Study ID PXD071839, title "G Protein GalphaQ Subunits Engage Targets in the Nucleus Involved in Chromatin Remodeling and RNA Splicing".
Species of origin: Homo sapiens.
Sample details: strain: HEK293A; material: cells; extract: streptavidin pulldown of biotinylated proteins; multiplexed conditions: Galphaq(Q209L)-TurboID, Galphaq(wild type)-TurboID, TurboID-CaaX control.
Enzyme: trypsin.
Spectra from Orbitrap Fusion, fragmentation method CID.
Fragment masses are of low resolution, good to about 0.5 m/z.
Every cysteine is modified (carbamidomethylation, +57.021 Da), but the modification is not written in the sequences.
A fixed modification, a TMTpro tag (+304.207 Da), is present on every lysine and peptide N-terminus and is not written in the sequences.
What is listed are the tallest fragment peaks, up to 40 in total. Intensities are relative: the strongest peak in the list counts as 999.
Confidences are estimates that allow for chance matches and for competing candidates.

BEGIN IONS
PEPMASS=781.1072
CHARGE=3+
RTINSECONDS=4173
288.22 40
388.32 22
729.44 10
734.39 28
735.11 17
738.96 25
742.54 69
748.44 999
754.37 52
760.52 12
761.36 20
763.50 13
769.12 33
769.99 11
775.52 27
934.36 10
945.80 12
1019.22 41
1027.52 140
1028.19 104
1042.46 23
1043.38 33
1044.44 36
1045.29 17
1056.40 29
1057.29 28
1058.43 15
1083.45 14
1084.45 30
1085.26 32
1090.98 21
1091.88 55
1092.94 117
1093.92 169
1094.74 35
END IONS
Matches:
- KNHEEEMKDLR: 90%
PTMs: only the fixed ones | Elemental formula: C82[13C]21H172N22[15N]6O30S | Bonds covered: 2 of 10 | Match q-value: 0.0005 | Protein: Keratin, type I cytoskeletal 10 (KRT10, P13645) | Position in protein: 285-295 | Protein's organism: Homo sapiens | Observed mass: 2340.300 Da
Ions assigned: 1027.52 = b9++ | 288.22 = y2 | 1084.45 = b10++